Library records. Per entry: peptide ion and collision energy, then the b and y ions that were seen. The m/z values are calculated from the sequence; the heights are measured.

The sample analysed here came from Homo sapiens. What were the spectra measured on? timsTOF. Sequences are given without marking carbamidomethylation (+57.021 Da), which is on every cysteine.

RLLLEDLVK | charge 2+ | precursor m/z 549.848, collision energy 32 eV
246.1812,39 y2 | 359.2653,29 y3 | 383.2765,16 b3 | 474.2922,30 y4 | 496.3606,8 b4 | 625.4032,15 b5 | 740.4301,100 b6 | 853.5142,28 b7 | 942.5870,21 y8 | 952.5826,23 b8

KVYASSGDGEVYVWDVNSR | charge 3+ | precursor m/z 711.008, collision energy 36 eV
376.1939,22 y3 | 388.6879,69 y6²⁺ | 433.2061,29 b9²⁺ | 462.2711,38 b4 | 475.2623,25 y4 | 569.2880,71 y9²⁺ | 590.2892,46 y5 | 636.3351,100 b6 | 662.3200,46 y11²⁺ | 776.3686,42 y6
808.3835,24 b8 | 865.4050,50 b9 | 875.4370,30 y7 | 994.4476,51 b10 | 1038.5004,34 y8 | 1093.5160,21 b11 | 1256.5793,15 b12 | 1355.6478,33 b13

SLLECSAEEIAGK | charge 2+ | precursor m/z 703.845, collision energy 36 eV
275.1714,36 y3 | 314.2074,60 b3 | 388.2554,100 y4 | 443.2500,58 b4 | 517.2980,22 y5 | 603.2807,41 b5 | 646.3406,96 y6 | 690.3127,62 b6 | 717.3777,91 y7 | 761.3498,52 b7
804.4098,96 y8 | 890.3924,48 b8 | 964.4404,97 y9 | 1093.4830,41 y10 | 1203.5562,48 b11 | 1206.5671,35 y11

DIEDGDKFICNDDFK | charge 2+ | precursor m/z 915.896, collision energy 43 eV
294.1812,100 y2 | 473.1878,14 b4 | 524.2351,65 y4 | 645.2362,96 b6 | 773.3312,94 b7 | 798.3087,13 y6 | 920.3996,51 b8 | 1033.4836,55 b9 | 1186.5562,94 y9

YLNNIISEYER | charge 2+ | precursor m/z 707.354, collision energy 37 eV
391.1976,71 b3 | 505.2405,38 b4 | 618.3246,100 b5 | 683.2995,53 y5 | 796.3835,76 y6 | 909.4677,65 y7 | 1023.5106,40 y8 | 1137.5535,11 y9 | 1250.6376,69 y10